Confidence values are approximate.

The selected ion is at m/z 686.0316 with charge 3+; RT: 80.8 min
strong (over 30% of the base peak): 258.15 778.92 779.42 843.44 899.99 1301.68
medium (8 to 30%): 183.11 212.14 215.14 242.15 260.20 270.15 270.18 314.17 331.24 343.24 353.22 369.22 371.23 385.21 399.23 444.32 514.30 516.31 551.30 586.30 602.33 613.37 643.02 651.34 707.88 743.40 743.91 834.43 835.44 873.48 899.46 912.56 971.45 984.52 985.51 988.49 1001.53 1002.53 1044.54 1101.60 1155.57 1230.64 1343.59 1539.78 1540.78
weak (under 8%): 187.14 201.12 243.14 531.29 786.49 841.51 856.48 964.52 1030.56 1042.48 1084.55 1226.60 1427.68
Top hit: AK[Carboxymethyl]LEAAIAEAEDRGELALK
Posterior probability: 75%
Other candidates: none found
Precursor neutral mass: 2055.073 Da
Peak annotations:
m/z 899.99: y17 2+
m/z 843.44: y16 2+
m/z 779.42: y15 2+ M+1
m/z 258.15: b2
m/z 778.92: y15 2+
m/z 1301.68: y12
m/z 743.91: y14 2+ M+1
m/z 743.40: y14 2+
m/z 1101.60: y10
m/z 651.34: y12 2+
m/z 707.88: y13 2+
m/z 371.23: b3
m/z 385.21: int(LEAA)
m/z 260.20: y2
m/z 369.22: b7-H2O 2+
m/z 353.22: b3-H2O
m/z 215.14: int(LE-CO)
m/z 1230.64: y11
m/z 834.43: y16-H2O 2+
m/z 314.17: int(LEA)
m/z 343.24: a3
m/z 444.32: y4
m/z 551.30: y10 2+
m/z 331.24: y3
m/z 984.52: y18-NH3 2+
m/z 786.49: y7
m/z 243.14: int(LE)
m/z 1030.56: y9

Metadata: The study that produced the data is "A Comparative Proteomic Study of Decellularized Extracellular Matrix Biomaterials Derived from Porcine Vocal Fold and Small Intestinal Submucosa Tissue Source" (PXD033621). The sample under study is from Sus scrofa. Conditions of this sample: material: vocal fold; treatment: decellularized. Peptides were generated by digestion with trypsin. The mass spectrometer used for acquisition was Orbitrap Fusion.